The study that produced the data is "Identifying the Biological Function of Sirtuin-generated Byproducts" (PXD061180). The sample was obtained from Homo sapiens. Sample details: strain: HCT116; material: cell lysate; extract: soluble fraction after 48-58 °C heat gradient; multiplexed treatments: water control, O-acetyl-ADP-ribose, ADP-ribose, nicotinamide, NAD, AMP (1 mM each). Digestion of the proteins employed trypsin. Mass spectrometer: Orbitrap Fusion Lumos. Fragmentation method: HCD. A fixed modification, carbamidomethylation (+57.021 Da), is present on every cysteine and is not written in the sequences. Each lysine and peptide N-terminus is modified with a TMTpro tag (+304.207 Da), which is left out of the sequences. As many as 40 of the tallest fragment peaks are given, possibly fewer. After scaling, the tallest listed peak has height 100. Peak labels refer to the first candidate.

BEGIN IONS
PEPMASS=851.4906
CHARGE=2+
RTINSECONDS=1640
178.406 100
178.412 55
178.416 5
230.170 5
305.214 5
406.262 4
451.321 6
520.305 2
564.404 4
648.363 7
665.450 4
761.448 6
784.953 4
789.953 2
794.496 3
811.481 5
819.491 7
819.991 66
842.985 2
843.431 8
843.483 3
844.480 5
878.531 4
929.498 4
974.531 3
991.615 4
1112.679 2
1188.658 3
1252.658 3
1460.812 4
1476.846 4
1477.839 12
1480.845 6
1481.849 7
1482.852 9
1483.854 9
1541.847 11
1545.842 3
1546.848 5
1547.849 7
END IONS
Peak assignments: 648.363 = b3; 819.491 = precursor-CH4SO++; 761.448 = b4; 451.321 = y1; 305.214 = cleaved tag; 844.480 = b5-CH4SO; 406.262 = b1; 665.450 = y3; 564.404 = y2; 794.496 = y4; 520.305 = b2
Putative IDs:
* TNQLM[Oxidation]ETLK - probable
Modifications: oxidation on M5
Chemical formula: C61[13C]14H130N14[15N]4O23S
Explained intensity: 13%
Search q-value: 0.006
From protein: Golgin subfamily B member 1 (GOLGB1, Q14789)
Location: 2438-2446
Organism: Homo sapiens
Observed mass: 1700.967 Da
Order taken from the database: none